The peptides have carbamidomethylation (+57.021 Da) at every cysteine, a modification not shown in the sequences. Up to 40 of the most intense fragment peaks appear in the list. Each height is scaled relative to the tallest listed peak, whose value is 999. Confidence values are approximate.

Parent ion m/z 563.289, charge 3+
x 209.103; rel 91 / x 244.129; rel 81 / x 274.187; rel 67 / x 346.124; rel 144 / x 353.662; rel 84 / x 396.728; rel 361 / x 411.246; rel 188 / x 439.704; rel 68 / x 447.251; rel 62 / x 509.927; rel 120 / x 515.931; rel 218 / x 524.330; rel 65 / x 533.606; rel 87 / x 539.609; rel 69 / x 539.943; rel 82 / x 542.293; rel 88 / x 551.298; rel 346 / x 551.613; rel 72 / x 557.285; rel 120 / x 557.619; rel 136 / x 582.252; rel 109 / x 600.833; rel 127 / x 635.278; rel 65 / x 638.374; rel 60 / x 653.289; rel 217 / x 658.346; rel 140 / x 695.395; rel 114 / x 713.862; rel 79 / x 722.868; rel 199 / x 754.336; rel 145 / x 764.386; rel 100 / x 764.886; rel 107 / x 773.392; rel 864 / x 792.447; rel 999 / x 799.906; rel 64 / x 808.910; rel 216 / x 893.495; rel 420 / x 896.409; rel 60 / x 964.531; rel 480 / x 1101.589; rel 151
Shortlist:
- AATEDVHATPGNLHVR - 99%
Modifications: none
Calculated mass: 1686.8438 Da
Bond coverage: 14 of 15
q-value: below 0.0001
Ion assignments: 274.187 y2, 411.246 y3, 524.330 y4, 638.374 y5, 695.395 y6, 792.447 y7, 396.728 y7^2, 893.495 y8, 447.251 y8^2, 964.531 y9, 1101.589 y10, 551.298 y10^2, 600.833 y11^2, 658.346 y12^2, 722.868 y13^2, 773.392 y14^2, 515.931 y14^3, 808.910 y15^2, 539.609 y15^3, 244.129 b3, 896.409 b9, 542.293 y10-18^2, 713.862 y13-18^2, 764.386 y14-18^2, 799.906 y15-18^2, 353.662 b7-18^2, 439.704 b9-18^2, 557.285 precursor-18^3, 209.103 int(HA), 346.124 int(TED), 539.943 y15^3+i, 557.619 precursor-18^3+i, 764.886 y14-18^2+i

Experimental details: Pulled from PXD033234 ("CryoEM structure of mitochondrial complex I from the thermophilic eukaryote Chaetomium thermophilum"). The biological material was derived from Thermochaetoides thermophila. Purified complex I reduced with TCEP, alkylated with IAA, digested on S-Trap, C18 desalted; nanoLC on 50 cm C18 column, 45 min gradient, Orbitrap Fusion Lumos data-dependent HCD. Sample details: material: purified mitochondrial complex I. The digesting enzyme was trypsin. Acquisition details: instrument Orbitrap Fusion Lumos, fragmentation HCD.